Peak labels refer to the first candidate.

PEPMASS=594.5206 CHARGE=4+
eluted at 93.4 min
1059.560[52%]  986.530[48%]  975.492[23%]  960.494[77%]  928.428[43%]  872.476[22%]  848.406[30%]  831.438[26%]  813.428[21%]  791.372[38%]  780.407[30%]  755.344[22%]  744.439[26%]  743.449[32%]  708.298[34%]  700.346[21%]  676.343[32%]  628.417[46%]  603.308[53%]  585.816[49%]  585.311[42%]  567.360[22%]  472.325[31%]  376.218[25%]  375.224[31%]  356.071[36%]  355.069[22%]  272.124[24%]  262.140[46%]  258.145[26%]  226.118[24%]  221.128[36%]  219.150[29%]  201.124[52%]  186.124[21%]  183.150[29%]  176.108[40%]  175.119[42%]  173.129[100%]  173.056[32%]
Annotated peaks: 173.056 = b2, 226.118 = y5+++, 258.145 = y2-NH3, 272.124 = b3, 376.218 = y3, 676.343 = y5, 755.344 = y12++, 791.372 = y6, 848.406 = y14++, 928.428 = y7
Proposed sequence: GDVFTC[+57.0215]SVMHEALHN[+0.9840]HYTQK, 90%
Chemical formula: C102H151N29O33S2
Calculated monoisotopic mass: 2374.0471 Da
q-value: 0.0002
Residues whose order the peaks leave open: G1-D2, F4-C6, S7-V8, M9-L13, H16-Y17, T18-K20

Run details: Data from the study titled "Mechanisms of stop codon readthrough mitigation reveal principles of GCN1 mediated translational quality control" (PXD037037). The study covers Caenorhabditis elegans and Homo sapiens. Cleavage enzyme: trypsin. The instrument in this experiment was Q Exactive HF; ions were fragmented by HCD.